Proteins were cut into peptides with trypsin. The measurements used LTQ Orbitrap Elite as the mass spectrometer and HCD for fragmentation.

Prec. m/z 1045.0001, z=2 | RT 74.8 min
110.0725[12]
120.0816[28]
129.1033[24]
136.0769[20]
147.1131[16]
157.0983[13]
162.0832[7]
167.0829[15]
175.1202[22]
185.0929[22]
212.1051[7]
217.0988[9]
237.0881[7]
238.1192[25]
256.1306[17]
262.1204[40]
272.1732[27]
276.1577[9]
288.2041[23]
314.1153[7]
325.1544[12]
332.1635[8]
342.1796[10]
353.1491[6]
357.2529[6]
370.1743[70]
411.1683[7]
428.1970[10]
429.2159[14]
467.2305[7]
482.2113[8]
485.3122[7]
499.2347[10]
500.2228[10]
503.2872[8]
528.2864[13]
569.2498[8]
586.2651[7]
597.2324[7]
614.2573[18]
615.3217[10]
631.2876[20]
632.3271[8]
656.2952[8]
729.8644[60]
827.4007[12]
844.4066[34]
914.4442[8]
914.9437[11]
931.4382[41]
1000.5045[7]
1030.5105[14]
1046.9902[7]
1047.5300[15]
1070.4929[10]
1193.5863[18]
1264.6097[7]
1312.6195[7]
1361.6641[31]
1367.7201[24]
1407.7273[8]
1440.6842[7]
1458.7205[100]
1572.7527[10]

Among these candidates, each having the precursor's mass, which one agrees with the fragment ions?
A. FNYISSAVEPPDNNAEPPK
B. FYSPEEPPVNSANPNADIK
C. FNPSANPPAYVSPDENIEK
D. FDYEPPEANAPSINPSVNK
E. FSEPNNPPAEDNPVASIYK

The answer is C, FNPSANPPAYVSPDENIEK. b and y ions matched in the spectrum: 3 for A, 1 for B, 16 for C, 1 for D and 1 for E.

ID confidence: 99%
What each peak is: imm F at 120.08 | y1-H2O at 129.10 | imm Y at 136.08 | y1 at 147.11 | internal PS-CO at 157.10 | internal PS-H2O at 167.08 | internal PS at 185.09 | internal NP at 212.11 | internal PSA-H2O at 238.12 | internal PSA at 256.13 | b2 at 262.12 | y2 at 276.16 | internal PAY at 332.16 | internal NPSA at 370.17 | b4-H2O at 428.20 | internal PPAY at 429.22 | internal PSANP at 467.23 | b5-H2O at 499.23 | b5-NH3 at 500.22 | y4 at 503.29 | internal PPAYV at 528.29 | b6-NH3 at 614.26 | b6 at 631.29 | y5 at 632.33 | y13²⁺ at 729.86 | y7 at 844.41 | y17²⁺ at 914.44 | y17²⁺ isotope at 914.94 | y8 at 931.44 | y9 at 1030.51 | y10 at 1193.59 | y11 at 1264.61 | y12 at 1361.66 | y13 at 1458.72 | y14 at 1572.75